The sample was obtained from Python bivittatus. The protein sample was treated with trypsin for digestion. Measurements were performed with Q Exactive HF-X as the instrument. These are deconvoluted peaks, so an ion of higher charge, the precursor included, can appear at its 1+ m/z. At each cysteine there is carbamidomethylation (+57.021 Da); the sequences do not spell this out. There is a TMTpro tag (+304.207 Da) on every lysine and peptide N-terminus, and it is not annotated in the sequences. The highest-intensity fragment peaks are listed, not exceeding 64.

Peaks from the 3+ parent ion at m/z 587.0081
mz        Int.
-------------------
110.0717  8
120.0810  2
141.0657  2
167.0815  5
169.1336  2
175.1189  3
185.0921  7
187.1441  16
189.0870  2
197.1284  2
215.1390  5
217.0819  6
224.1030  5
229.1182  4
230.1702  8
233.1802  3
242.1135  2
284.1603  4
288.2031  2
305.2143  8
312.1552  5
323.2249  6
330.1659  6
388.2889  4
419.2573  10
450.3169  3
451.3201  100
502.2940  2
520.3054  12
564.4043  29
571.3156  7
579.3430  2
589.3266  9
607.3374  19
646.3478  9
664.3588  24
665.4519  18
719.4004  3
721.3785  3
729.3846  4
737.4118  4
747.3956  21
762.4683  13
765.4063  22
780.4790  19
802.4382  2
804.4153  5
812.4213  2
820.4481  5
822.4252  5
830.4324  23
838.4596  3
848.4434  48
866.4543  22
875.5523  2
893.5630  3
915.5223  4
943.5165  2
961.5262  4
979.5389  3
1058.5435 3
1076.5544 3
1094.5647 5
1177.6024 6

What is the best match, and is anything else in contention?
* NTSGTTLDTIK, probability 99%

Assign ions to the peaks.
mz,ion
187.14,int TL-28
189.09,int TS
197.13,int TL-18
215.14,int TL
217.08,int DT
229.12,int LD
305.21,tag ion
312.16,int TLD-18
330.17,int TLD
419.26,b1
451.32,y1
502.29,b2-18
520.31,b2
564.40,y2
579.34,a3
589.33,b3-18
607.34,b3
646.35,b4-18
664.36,b4
665.45,y3
737.41,a5
747.40,b5-18
762.47,y4-18
765.41,b5
780.48,y4
838.46,a6
848.44,b6-18
866.45,b6
875.55,y5-18
893.56,y5
961.53,b7-18
979.54,b7
1076.55,b8-18
1094.56,b8
1177.60,b9-18